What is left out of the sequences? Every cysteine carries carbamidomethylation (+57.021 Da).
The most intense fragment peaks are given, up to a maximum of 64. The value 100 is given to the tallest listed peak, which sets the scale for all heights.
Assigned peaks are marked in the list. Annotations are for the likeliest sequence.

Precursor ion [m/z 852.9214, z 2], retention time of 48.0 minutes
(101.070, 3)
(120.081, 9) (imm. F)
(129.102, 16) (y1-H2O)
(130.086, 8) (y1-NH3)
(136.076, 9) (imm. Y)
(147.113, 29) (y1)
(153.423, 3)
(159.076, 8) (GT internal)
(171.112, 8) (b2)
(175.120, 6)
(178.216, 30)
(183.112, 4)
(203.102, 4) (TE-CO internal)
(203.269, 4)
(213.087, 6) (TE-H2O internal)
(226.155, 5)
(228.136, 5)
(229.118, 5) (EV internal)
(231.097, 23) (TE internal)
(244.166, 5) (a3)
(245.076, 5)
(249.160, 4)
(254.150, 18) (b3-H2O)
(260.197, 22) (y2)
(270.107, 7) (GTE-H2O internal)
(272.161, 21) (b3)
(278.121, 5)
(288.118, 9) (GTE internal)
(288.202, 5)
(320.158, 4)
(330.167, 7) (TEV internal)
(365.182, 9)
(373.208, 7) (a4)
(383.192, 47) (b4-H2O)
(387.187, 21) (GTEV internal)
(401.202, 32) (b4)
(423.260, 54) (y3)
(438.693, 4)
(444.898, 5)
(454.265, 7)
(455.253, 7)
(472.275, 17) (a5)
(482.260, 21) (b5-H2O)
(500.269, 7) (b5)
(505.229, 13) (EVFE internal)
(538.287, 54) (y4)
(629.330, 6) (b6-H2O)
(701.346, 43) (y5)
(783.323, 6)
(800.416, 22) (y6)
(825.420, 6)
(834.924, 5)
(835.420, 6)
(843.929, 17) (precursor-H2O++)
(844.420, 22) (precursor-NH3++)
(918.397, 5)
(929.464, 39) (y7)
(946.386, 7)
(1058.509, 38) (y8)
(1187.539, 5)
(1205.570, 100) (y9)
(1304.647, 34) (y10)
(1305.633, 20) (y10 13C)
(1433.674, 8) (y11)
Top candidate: LGTEVFEEVYN[+0.9840]YLK (confidence 99%)
Mods: deamidation on N11
Molecular formula: C80H117N15O26
Monoisotopic mass: 1703.8294 Da
Error: -0.7 ppm
Neutral mass: 1703.828 Da
Order taken from the database: L1-G2

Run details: Recorded for this sample: run type: standard; material: synthetic tryptic peptide pool. Tandem mass spectra were obtained on Orbitrap Fusion ETD by means of HCD fragmentation. Source: synthetic peptides.